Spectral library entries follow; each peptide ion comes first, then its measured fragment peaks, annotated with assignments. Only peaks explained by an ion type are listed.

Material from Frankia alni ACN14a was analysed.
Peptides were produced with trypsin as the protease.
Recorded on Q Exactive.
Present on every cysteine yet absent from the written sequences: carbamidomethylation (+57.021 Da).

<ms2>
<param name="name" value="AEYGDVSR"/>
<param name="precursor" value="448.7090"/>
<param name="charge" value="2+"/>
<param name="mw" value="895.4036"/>
<mz>136.076 173.092 175.119 533.268 696.332 201.087 361.220 102.055 72.081 262.152 476.249 112.088 84.045 158.093</mz>
<intensity>100 87 57 55 52 51 33 28 16 10 9 9 8 8</intensity>
<ion>"immonium Y" "a2" "y1" "y5" "y6" "b2" "y3" "immonium E" "immonium V" "y2" "y4" "immonium R-NH3" "immonium E-H2O" "y1-NH3"</ion>
</ms2>
Chance of being right: 0.99

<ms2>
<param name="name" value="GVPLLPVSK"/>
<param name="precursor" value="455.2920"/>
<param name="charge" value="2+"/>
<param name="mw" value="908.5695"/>
<mz>377.247 129.102 430.266 211.144 70.066 543.351 183.149 656.435 86.097 234.145 157.097 324.229 72.082 753.488 147.113 284.161 216.134 525.340 84.081 520.349 197.129 130.086 412.255 421.281 169.133 607.383 368.241 310.214 333.213</mz>
<intensity>100 66 53 49 47 46 45 22 20 20 16 16 12 11 9 5 5 5 5 4 3 3 3 3 3 2 2 1 1</intensity>
<ion>"y7++" "a2" "y4" "int(PL)" "immonium P" "y5" "int(PL-CO)" "y6" "immonium L/I" "y2" "b2" "int(PLL)" "immonium V" "y7" "y1" "int(PVS)" "y2-H2O" "y5-H2O" "immonium K-NH3" "int(PLLPV)" "int(VP)" "y1-NH3" "y4-H2O" "int(PLLP)" "int(VP-CO)" "int(PLLPVS)" "y7-H2O++" "int(VPL)" "y3"</ion>
</ms2>
Chance of being right: 0.99

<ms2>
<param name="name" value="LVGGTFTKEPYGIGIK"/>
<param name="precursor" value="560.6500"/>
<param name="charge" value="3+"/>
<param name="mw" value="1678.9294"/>
<mz>185.165 734.396 747.439 213.160 876.483 147.113 317.218 1004.576 129.102 1105.622 120.081 783.929 725.390 216.098 230.150 130.086 487.324 858.471 626.850 650.391 221.128 249.123 430.303 553.314 198.088 260.196 705.885 601.333 677.368 1252.694 774.919 502.792 374.223 506.259 488.250 431.227 212.140 363.165</mz>
<intensity>100 51 40 20 20 18 18 17 16 13 13 11 11 9 9 8 8 8 6 5 4 4 4 3 3 3 3 3 3 3 3 3 3 2 2 2 1 1</intensity>
<ion>"a2" "y14++" "y7" "b2" "y8" "y1" "y3" "y9" "y1-H2O" "y10" "immonium F" "y15++" "y14-H2O++" "int(GGT)" "int(TK)" "y1-NH3" "y5" "y8-H2O" "y11++" "y6" "int(TF-CO)" "int(TF)" "y4" "y10++" "int(GGT-H2O)" "y2" "y13++" "int(PYGIGI)" "y12++" "y11" "y15-H2O++" "y9++" "y7++" "int(FTKE)" "int(PYGIG)" "int(PYGI)" "int(TK-H2O)" "int(GGTF)"</ion>
</ms2>
Chance of being right: 0.99

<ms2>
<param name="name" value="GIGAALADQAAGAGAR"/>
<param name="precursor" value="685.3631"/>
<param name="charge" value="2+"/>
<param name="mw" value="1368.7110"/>
<mz>887.433 816.396 1000.516 701.369 1071.554 228.134 143.118 342.214 370.209 502.274 257.124 573.311 175.119 200.103 431.237 171.113 271.176 1199.615 299.171 455.298 303.177 185.129 313.186 157.133 465.282 483.292</mz>
<intensity>100 62 55 39 36 33 31 29 28 25 25 23 18 17 17 16 16 14 13 11 10 8 7 6 5 5</intensity>
<ion>"y10" "y9" "y11" "y8" "y12" "b3" "a2" "a5" "b5" "y6" "int(AGAG)" "y7" "y1" "int(QA)" "y5" "b2" "a4" "y14" "b4" "a6" "y3" "int(AL)" "int(IGAA)" "int(AL-CO)" "b6-H2O" "b6"</ion>
</ms2>
Chance of being right: 0.99

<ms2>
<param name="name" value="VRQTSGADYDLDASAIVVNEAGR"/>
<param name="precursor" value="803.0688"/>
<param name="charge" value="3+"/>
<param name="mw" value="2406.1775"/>
<mz>744.401 857.482 645.331 175.119 1093.498 546.264 300.155 1015.560 815.403 928.533 547.252 661.303 1201.618 700.372 978.475 232.140</mz>
<intensity>100 67 66 59 57 40 37 37 36 34 30 25 19 19 11 10</intensity>
<ion>"y7" "y8" "y6" "y1" "b10" "y5" "int(LDA)" "y10" "b8" "y9" "b10++" "b12++" "y12" "b7" "b9" "y2"</ion>
</ms2>
Chance of being right: 0.99

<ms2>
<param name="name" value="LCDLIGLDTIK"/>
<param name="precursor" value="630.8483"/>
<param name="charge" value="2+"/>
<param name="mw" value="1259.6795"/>
<mz>389.149 646.378 987.574 759.462 276.065 274.122 872.548 246.127 361.245 147.113 476.273 502.233 387.187 474.239 399.225 1147.607 133.043 229.119 129.103 260.198 201.123 342.205 171.113 199.180 130.087 589.362 227.175 628.370 143.118 284.197 286.139 969.557</mz>
<intensity>100 79 57 49 38 35 24 19 19 16 16 16 15 14 13 12 10 9 9 9 9 8 7 7 7 6 5 5 5 5 4 4</intensity>
<ion>"b3" "y6" "y9" "y7" "int(CD)" "b2" "y8" "a2" "y3" "y1" "y4" "b4" "int(GLDT)" "a4" "int(DLIG)" "y10" "immonium C(cam)" "int(DL)" "y1-H2O" "y2" "int(DL-CO)" "int(DLI)" "int(IG)" "int(LI-CO)" "y1-NH3" "y5" "int(LI)" "y6-H2O" "int(IG-CO)" "int(LIG)" "int(GLD)" "y9-H2O"</ion>
</ms2>
Chance of being right: 0.99